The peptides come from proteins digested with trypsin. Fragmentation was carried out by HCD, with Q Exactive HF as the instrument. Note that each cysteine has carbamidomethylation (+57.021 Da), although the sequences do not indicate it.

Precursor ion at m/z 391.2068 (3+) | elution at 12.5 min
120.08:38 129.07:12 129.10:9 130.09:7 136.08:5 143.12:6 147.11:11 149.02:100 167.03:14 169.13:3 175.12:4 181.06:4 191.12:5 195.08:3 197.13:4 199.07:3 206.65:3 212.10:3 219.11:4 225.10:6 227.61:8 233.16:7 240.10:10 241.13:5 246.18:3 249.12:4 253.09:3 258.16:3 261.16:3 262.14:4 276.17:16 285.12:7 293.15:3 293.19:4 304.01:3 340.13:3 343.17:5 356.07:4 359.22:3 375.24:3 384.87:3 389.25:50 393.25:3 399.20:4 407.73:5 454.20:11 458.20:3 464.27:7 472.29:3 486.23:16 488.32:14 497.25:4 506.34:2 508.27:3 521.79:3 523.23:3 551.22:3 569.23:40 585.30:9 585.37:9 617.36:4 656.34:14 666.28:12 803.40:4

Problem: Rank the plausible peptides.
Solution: EDARDPVTRL, confident

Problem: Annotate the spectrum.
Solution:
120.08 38 n/a
129.07 12 n/a
129.10 9 n/a
130.09 7 n/a
136.08 5 n/a
143.12 6 n/a
147.11 11 n/a
149.02 100 n/a
167.03 14 n/a
169.13 3 n/a
175.12 4 n/a
181.06 4 n/a
191.12 5 n/a
195.08 3 n/a
197.13 4 n/a
199.07 3 n/a
206.65 3 n/a
212.10 3 n/a
219.11 4 n/a
225.10 6 n/a
227.61 8 b4-H2O++
233.16 7 n/a
240.10 10 n/a
241.13 5 n/a
246.18 3 n/a
249.12 4 n/a
253.09 3 n/a
258.16 3 n/a
261.16 3 n/a
262.14 4 n/a
276.17 16 n/a
285.12 7 b5-H2O++
293.15 3 n/a
293.19 4 y5++
304.01 3 n/a
340.13 3 n/a
343.17 5 int. DAR
356.07 4 n/a
359.22 3 n/a
375.24 3 n/a
384.87 3 n/a
389.25 50 y3
393.25 3 n/a
399.20 4 n/a
407.73 5 n/a
454.20 11 b4-H2O
458.20 3 int. DARD
464.27 7 y8++
472.29 3 n/a
486.23 16 n/a
488.32 14 y4
497.25 4 n/a
506.34 2 n/a
508.27 3 n/a
521.79 3 y9++
523.23 3 n/a
551.22 3 n/a
569.23 40 b5-H2O
585.30 9 n/a
585.37 9 y5
617.36 4 n/a
656.34 14 n/a
666.28 12 b6-H2O
803.40 4 n/a
Likely also present: EQLFAVSHDK [z=3] - y1 147.11, y2 262.14, y3 399.20, y4 486.23, y5 585.30, y6 656.34, y7 803.40